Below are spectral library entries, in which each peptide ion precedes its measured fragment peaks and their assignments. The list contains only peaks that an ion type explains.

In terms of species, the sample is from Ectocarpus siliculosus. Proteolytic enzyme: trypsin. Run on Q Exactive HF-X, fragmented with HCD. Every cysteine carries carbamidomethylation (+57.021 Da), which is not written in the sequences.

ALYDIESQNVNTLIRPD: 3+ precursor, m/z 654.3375
<peaks>
136.08[67] [imm(Y)],
157.13[63] [a(2)],
185.13[38] [b(2)],
187.14[7] [int(TL-CO)],
201.12[16] [int(DI-CO)],
214.12[7] [int(NV)],
215.14[8] [int(TL)],
216.10[16] [int(SQ)],
229.12[12] [int(DI)],
231.10[21] [y(2)],
243.13[10] [int(IE)],
251.10[7] [int(YD-CO)],
279.10[21] [int(YD)],
330.14[7] [int(SQN)],
387.20[33] [y(3)],
392.18[14] [int(LYD)],
429.21[7] [int(SQNV)],
463.21[44] [b(4)],
500.28[55] [y(4)],
548.31[8] [a(5)],
576.30[8] [b(5)],
613.37[42] [y(5)],
705.34[8] [b(6)],
714.42[41] [y(6)],
810.45[20] [y(7)-H2O],
811.43[31] [y(7)-NH3],
828.46[100] [y(7)],
910.50[8] [y(8)-NH3],
920.44[8] [b(8)],
927.53[13] [y(8)],
1024.55[12] [y(9)-NH3],
1034.47[10] [b(9)],
1041.57[20] [y(9)]
</peaks>
Reliability: 0.99

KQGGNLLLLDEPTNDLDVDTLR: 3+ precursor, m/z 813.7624
<peaks>
175.12[72] [y(1)],
504.28[24] [y(4)],
598.33[31] [b(6)],
603.34[36] [y(5)],
629.82[66] [y(11)^2],
711.41[62] [b(7)],
718.38[52] [y(6)],
824.51[65] [b(8)],
831.46[47] [y(7)],
929.44[39] [y(8)-NH3],
946.49[54] [y(8)],
1042.52[26] [y(9)-H2O],
1060.53[50] [y(9)],
1161.57[34] [y(10)],
1181.64[43] [b(11)],
1241.61[27] [y(11)-NH3],
1258.62[100] [y(11)],
1502.68[26] [y(13)]
</peaks>
Reliability: 0.99